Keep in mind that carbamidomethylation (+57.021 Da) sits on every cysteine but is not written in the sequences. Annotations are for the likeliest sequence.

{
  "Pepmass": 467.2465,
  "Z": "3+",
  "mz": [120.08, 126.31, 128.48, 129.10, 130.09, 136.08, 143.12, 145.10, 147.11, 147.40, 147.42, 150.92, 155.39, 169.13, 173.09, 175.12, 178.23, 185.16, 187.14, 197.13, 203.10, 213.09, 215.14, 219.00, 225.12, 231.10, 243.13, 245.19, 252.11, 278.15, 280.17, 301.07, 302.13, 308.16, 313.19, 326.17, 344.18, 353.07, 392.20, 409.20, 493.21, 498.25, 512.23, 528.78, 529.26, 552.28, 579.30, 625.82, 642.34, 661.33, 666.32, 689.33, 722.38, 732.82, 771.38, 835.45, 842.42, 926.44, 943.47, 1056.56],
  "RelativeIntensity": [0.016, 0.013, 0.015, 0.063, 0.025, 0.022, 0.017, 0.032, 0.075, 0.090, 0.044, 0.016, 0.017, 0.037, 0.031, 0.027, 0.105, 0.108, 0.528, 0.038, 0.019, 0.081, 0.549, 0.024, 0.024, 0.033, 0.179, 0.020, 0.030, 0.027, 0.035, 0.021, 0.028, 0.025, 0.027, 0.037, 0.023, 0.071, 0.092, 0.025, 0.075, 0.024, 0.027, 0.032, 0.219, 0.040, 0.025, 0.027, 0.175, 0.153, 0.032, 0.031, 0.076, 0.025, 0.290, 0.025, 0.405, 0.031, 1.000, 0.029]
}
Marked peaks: 147.11: y1 | 278.15: y2 | 392.20: y3 | 529.26: y4 | 642.34: y5 | 771.38: y6 | 842.42: y7 | 943.47: y8 | 1056.56: y9 | 528.78: y9++ | 579.30: y10++ | 243.13: b2 | 344.18: b3 | 129.10: y1-H2O | 130.09: y1-NH3 | 512.23: y4-NH3 | 926.44: y8-NH3 | 225.12: b2-H2O | 326.17: b3-H2O | 215.14: a2 | 145.10: int. TA-CO | 173.09: int. TA | 203.10: int. ET-CO | 213.09: int. ET-H2O | 231.10: int. ET | 252.11: int. HN | 302.13: int. TAE
Proposed peptide: IETLTAELHNMK (99%)
PTMs: none | Calculated mass: 1398.7177 Da | Precursor error: -0.0 ppm | Explained intensity: 66% | Cleavages seen: 10 of 11 | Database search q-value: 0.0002 | From protein: Coiled-coil domain-containing protein 102A-like (LOC113494335, A0A7E5VJG4) | Taxon: Trichoplusia ni | Precursor neutral mass: 1398.718 Da | Residues the ladder does not order: I1-E2

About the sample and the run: The study covers Spodoptera frugiperda and Trichoplusia ni. The sample: strain: High Five; material: cells; extract: tryptic peptides, high pH reversed-phase prefractionated; method: MaxQuant Andromeda peak list, HCD FTMS. The digest was prepared with trypsin. The peak lists were processed by MaxQuant, which moves fragments of known charge to their 1+ m/z.